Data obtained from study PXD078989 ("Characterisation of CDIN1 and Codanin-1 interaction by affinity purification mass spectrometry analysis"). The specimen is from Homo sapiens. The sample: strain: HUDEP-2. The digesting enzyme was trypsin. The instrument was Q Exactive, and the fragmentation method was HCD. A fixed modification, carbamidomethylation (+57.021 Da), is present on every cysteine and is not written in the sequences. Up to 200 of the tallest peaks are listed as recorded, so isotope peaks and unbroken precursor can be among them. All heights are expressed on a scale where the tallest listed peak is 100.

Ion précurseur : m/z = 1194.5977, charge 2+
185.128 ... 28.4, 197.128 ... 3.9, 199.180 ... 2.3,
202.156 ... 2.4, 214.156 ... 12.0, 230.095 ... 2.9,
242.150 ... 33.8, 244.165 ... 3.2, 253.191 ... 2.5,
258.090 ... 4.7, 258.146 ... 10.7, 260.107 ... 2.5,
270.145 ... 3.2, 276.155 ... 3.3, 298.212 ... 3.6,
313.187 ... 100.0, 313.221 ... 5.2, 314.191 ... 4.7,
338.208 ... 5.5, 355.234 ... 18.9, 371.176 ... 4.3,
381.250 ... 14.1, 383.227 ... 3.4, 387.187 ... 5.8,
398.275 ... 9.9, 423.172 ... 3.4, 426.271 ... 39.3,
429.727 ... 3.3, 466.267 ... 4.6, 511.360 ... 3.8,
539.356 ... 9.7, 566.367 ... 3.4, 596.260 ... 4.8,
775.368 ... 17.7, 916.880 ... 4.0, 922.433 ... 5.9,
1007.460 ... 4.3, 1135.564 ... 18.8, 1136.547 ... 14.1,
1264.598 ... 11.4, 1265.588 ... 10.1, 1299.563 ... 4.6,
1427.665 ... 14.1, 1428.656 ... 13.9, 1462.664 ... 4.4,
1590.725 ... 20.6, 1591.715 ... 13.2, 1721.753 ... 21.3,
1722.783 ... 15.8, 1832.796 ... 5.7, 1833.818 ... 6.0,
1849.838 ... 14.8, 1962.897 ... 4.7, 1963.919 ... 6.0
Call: ALQLLQMYYEGRFPCLEEK
Conf.: 90%
Molecular formula: C108H166N26O31S2; Theoretical neutral mass: 2387.1654 Da; Mass error: +6.5 ppm; Precursor neutral mass: 2387.181 Da
Peak annotations:
ion	m/z
b2	185.128
internal-LQ-CO	214.156
internal-PC-CO	230.095
internal-LQ	242.150
internal-PC	258.090
y2-H2O	258.146
internal-QM	260.107
y2	276.155
b3	313.187
b3 iso1	314.191
internal-LQL	355.234
internal-PCL	371.176
y3-H2O	387.187
a4	398.275
internal-QMY	423.172
b4	426.271
a5	511.360
b5	539.356
y6	775.368
y7	922.433
y9	1135.564
y10	1264.598
y11	1427.665
y11 iso1	1428.656
y12	1590.725
y13	1721.753
y14-NH3	1832.796
y14	1849.838
y15	1962.897